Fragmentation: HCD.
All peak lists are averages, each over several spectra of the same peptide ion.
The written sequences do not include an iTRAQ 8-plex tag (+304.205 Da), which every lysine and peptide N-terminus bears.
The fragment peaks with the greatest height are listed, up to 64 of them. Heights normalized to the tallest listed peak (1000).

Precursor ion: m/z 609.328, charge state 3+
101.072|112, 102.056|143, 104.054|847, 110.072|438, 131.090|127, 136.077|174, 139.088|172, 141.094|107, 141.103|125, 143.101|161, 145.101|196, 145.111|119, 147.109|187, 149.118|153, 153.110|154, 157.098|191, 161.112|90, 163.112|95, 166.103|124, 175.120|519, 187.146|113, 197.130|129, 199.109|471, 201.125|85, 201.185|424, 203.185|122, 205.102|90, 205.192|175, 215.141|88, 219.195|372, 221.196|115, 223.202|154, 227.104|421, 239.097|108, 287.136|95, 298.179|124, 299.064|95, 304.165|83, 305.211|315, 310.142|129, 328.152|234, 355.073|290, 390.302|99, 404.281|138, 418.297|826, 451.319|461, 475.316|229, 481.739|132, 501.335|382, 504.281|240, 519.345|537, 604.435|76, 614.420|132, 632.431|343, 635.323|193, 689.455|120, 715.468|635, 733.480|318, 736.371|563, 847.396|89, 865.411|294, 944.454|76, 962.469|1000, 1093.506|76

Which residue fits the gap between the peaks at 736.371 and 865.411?
A gap of 129.040 fits glutamate (E), residue mass 129.043.

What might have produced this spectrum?
LTLTMPETMSIER, probability 0.99

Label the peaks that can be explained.
y8 962.469, imm(M) 104.054, b1 418.297, b4-18 715.468, y6 736.371, b2 519.345, y1 175.120, internal PE-28 199.109, internal PE 227.104, b2-18 501.335, b3 632.431, b4 733.480, cleaved tag 305.211, y7 865.411, y4 504.281, internal PET 328.152, y5 635.323, imm(E) 102.056, b3-18 614.420, y8(2+) 481.739, internal TL-18 197.130, internal PET-18 310.142, internal TL-28 187.146, a1 390.302, y2-17 287.136, y7-18 847.396, internal TL 215.141, internal SI 201.125, y2 304.165, a3 604.435, y8-18 944.454, y9 1093.506

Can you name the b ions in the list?
b1, b2, b3 and b4.

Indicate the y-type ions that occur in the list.
y1, y2, y4, y5, y6, y7, y8 and y9.